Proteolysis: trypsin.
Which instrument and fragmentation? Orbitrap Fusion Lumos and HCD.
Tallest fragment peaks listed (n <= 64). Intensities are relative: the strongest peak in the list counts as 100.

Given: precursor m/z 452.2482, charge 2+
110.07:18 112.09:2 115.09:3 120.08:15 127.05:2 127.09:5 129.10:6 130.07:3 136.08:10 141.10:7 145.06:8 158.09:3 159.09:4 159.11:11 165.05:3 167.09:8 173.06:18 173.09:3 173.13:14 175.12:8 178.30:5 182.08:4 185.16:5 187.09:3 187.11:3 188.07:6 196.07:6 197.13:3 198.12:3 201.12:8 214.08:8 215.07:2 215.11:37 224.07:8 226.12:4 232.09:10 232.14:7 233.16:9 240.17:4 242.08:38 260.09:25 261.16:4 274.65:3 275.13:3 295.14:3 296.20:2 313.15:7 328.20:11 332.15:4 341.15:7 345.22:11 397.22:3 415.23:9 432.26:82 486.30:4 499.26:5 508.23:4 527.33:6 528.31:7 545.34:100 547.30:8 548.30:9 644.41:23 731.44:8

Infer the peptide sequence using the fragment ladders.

Neutral precursor mass: 902.482 Da, from m/z 452.2482 at charge 2+.

Start at 19.018 (water plus a proton) and follow the y series from the C-terminus:
y1 175.12: +156.10 = R
y ion 432.26: +257.14 = possibly E + K, or R + T (order not shown)
y ion 545.34: +113.08 = L/I
y ion 644.41: +99.07 = V
Last y ion to MH+: 259.08 = possibly M + Q (order not shown)

For the b series, read from the N-terminus and start from a proton (1.007):
b ion 145.06: +144.05 = possibly G + S (order not shown)
b ion 260.09: +115.03 = D

Together the steps give [gap 144.05]DVL[gap 257.14]R, with each open stretch written as its mass. L stands for leucine or isoleucine, which have the same mass.

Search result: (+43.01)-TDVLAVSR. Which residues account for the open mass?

Gap 144.05 -> (+43.01)-T (144.053)
Gap 257.14 -> AVS (257.138)
Calculated mass 902.482 Da; observed 902.482 Da.

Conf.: fairly confident, 90%
Fragment ions:
545.34	y5
432.26	y4
242.08	b2-H2O
260.09	b2
644.41	y6
159.11	int VS-CO
232.09	a2
415.23	y4-NH3
175.12	y1
145.06	b1
528.31	y5-NH3
341.15	b3-H2O
527.33	y5-H2O
187.11	int VS
158.09	y1-NH3
112.09	immonium R-NH3